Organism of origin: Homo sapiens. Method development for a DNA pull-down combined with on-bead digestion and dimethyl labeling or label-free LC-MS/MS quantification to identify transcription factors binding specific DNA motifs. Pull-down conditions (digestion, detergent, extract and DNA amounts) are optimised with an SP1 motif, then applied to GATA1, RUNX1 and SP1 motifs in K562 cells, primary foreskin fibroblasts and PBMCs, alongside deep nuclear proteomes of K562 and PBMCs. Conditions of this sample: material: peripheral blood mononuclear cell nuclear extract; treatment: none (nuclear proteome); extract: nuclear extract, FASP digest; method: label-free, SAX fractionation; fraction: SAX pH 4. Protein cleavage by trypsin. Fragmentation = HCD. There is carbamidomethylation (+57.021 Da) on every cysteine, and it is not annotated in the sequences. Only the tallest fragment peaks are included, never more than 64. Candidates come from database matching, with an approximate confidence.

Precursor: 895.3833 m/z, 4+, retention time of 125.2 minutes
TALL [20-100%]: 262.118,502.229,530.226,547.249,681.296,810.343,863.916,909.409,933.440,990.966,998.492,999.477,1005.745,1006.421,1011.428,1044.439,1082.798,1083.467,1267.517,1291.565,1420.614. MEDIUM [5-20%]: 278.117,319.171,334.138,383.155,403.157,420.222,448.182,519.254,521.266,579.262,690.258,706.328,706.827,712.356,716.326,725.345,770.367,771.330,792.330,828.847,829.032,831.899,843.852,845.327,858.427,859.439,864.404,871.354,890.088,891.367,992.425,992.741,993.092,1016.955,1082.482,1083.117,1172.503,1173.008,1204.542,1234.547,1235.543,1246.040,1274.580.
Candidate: GEFNVGSTCHFSCDN(deam)GFKLEGPNNVECTTSGR
Confidence: fairly confident, 90%
PTMs: deamidation on N15; Theoretical neutral mass: 3577.4933 Da; Precursor mass error: +3.0 ppm; Bond coverage: 15 of 31; Organism: Homo sapiens
Ions assigned:
- y(3), 319.171
- y(4), 420.222
- y(5), 521.266
- y(6), 681.296
- y(7), 810.343
- y(8), 909.409
- y(11), 1234.547
- y(12), 1291.565
- y(13), 1420.614
- y(17)²⁺, 933.440
- y(18)²⁺, 990.966
- y(26)³⁺, 992.425
- y(27)³⁺, 1011.428
- y(28)³⁺, 1044.439
- y(29)³⁺, 1082.482
- b(3), 334.138
- b(4), 448.182
- b(5), 547.249
- y(7)-H2O, 792.330
- y(9)-NH3, 1006.421
- b(5)-NH3, 530.226
- a(5), 519.254
- internal-FN, 262.118
- y(11) iso1, 1235.543